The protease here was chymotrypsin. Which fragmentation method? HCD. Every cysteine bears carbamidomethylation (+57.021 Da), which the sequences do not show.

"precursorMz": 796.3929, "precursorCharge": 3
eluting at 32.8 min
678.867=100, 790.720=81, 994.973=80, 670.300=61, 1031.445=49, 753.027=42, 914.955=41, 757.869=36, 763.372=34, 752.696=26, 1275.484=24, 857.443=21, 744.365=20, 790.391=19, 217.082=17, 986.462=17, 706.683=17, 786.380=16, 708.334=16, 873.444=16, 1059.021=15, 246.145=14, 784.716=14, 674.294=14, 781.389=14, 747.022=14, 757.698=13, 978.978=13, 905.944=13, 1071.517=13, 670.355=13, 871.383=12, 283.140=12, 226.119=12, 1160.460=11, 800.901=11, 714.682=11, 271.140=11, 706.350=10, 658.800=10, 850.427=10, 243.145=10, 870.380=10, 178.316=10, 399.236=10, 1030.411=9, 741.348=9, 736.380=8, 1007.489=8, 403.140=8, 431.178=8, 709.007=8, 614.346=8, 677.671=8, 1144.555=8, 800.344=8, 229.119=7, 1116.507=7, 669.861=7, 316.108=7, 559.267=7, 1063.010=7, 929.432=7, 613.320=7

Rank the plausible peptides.
VGNKCDLEDERVVGKEQGQNL [very high]

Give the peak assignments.
y(12)++ at 678.867 | precursor-NH3+++ at 790.720 | y(17)++ at 994.973 | b(9) at 1031.445 | b(16)++ at 914.955 | b(13)++ at 757.869 | y(20)+++ at 763.372 | y(15)++ at 857.443 | y(19)+++ at 744.365 | precursor-H2O+++ at 790.391 | y(17)-NH3++ at 986.462 | y(18)+++ isotope at 706.683 | b(14)++ at 786.380 | b(12)++ at 708.334 | y(8) at 873.444 | y(18)++ at 1059.021 | y(2) at 246.145 | b(6) at 674.294 | b(17)++ at 978.978 | b(16)-H2O++ at 905.944 | b(19)++ at 1071.517 | y(12)-NH3++ at 670.355 | y(14)++ at 800.901 | b(3) at 271.140 | y(18)+++ at 706.350 | b(11)++ at 658.800 | b(15)++ at 850.427 | a(3) at 243.145 | b(4) at 399.236 | y(13)++ at 736.380 | b(18)++ at 1007.489 | y(11)++ at 614.346 | y(20)++ at 1144.555 | y(2)-NH3 at 229.119 | y(12)-H2O++ at 669.861 | b(5) at 559.267 | b(19)-NH3++ at 1063.010